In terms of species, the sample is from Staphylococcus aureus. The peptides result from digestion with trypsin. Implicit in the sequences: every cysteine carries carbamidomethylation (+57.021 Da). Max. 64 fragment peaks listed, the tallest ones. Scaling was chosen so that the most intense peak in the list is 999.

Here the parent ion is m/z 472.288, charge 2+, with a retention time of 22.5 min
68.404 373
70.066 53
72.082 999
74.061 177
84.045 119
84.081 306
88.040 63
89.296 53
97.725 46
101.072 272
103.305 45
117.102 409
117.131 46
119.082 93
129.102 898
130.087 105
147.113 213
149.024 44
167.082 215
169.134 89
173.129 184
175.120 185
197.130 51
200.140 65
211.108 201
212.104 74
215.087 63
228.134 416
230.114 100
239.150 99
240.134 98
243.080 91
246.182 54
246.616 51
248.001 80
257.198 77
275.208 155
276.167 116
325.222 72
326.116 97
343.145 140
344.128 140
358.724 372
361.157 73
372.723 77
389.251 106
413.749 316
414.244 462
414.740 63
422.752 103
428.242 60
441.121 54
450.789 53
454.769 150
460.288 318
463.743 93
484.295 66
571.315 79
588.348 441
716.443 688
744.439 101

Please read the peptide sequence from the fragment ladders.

A precursor at m/z 472.288 with charge 2+ means a neutral mass of 942.561 Da.

In the y series, reading runs from the C-terminus and begins at water plus a proton (19.018):
y1 175.120: +156.102 = R
y2 276.167: +101.047 = T
y3 389.251: +113.084 = L/I
y4 460.288: +71.037 = A
y5 588.348: +128.060 = Q
y6 716.443: +128.095 = K
What is left from the last y ion to MH+: 227.13 = a gap that could be A + R, or L/I + N, or Q + V

Reading, N- to C-terminus: [227.13]KQALTR (unresolved stretches are given as masses). L is written for L/I.

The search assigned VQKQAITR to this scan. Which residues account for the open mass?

- VQ: calculated 227.127, observed 227.13
Its calculated mass is 942.561 Da, and the precursor gives 942.561.

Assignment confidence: confident
Fragment ions: V immonium = 72.082; T immonium = 74.061; Q-NH3 immonium = 84.045; K-NH3 immonium = 84.081; Q immonium = 101.072; y1 = 175.120; a2 = 200.140; b2-NH3 = 211.108; b2 = 228.134; y2 = 276.167; y6²⁺ = 358.724; y3 = 389.251; y7-H2O²⁺ = 413.749; y7-NH3²⁺ = 414.244; y7²⁺ = 422.752; y4 = 460.288; y5-NH3 = 571.315; y5 = 588.348; y6 = 716.443